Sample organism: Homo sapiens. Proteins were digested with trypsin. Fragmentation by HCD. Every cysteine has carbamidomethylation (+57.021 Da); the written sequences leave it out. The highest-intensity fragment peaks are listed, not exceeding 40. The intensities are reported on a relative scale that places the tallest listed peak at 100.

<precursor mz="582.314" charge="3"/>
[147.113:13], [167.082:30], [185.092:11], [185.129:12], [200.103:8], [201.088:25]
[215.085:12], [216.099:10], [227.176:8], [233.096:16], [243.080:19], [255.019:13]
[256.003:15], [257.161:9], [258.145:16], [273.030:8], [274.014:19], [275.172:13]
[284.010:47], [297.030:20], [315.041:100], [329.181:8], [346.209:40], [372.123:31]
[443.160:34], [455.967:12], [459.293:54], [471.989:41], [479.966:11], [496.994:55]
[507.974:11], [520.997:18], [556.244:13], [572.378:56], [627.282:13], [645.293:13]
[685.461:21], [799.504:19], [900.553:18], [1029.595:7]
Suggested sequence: EMEALAAETNLLLAQK (99%)
Mods: none
Elemental formula: C75H129N19O26S
Monoisotopic mass: 1743.9077 Da
Protein: Tektin-4 (TEKT4, Q8WW24)
Residues: 108-123
Organism: Homo sapiens
Observed mass: 1743.920 Da
Residues the ladder does not order: E1-A6
Assignments: y1 147.113 | y2 275.172 | y3 346.209 | y4 459.293 | y5 572.378 | y6 685.461 | y7 799.504 | y8 900.553 | y9 1029.595 | b6 645.293 | y2-H2O 257.161 | y2-NH3 258.145 | y3-NH3 329.181 | b2-H2O 243.080 | b3-H2O 372.123 | b4-H2O 443.160 | b5-H2O 556.244 | b6-H2O 627.282 | a2 233.096 | internal AL 185.129 | internal AQ 200.103 | internal EA 201.088 | internal TN 216.099 | internal LL 227.176